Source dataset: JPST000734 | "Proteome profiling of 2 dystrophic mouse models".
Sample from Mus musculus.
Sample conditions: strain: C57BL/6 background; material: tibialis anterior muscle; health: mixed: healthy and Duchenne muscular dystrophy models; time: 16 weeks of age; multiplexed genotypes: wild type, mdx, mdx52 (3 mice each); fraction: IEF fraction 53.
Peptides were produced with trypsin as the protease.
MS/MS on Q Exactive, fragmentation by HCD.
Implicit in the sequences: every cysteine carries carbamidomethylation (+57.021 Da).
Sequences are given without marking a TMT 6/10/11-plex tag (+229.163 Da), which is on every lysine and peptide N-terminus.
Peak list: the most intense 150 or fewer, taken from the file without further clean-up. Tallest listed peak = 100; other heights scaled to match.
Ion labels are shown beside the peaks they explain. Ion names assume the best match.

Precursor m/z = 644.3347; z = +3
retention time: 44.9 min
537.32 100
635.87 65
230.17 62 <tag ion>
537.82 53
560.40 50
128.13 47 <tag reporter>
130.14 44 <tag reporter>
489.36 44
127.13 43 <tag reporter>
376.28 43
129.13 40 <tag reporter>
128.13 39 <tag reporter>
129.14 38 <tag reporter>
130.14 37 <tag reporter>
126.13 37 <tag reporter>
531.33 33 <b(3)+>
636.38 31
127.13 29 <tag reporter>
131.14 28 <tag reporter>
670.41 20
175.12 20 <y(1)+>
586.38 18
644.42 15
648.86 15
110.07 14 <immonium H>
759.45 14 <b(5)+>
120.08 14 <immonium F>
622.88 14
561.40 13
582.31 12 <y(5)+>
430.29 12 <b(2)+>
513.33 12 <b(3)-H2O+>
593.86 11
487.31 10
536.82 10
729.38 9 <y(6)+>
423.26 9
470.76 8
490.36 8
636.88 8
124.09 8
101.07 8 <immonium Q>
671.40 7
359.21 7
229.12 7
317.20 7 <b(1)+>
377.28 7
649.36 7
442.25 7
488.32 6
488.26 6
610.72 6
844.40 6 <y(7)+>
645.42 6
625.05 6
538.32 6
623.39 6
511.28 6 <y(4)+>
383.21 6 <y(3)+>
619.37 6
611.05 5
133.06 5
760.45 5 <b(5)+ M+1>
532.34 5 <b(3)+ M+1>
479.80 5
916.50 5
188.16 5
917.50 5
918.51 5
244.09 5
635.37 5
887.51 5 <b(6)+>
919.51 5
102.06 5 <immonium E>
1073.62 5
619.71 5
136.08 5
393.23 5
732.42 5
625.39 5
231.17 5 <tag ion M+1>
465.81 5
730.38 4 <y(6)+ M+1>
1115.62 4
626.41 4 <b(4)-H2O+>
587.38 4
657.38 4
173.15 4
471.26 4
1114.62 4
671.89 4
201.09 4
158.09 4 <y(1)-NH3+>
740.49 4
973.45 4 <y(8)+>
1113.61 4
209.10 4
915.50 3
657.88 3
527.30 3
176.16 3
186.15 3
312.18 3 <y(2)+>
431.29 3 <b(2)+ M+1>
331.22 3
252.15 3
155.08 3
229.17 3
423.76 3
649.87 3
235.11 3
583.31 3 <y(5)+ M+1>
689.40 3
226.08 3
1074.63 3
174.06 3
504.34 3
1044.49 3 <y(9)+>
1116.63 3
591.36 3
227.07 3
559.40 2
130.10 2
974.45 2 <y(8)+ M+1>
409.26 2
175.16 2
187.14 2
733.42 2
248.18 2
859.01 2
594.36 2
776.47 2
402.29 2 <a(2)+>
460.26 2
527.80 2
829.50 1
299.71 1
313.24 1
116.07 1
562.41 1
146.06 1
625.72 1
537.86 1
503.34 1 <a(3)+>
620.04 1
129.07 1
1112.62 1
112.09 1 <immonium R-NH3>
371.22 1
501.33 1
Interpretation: SLTLDQAEDFAQAHR
Estimated confidence: very high
PTMs: only the fixed ones
Molecular formula: C80[13C]4H132N23[15N]O28
Monoisotopic mass: 1929.9747 Da
Backbone bonds with an ion: 13 of 14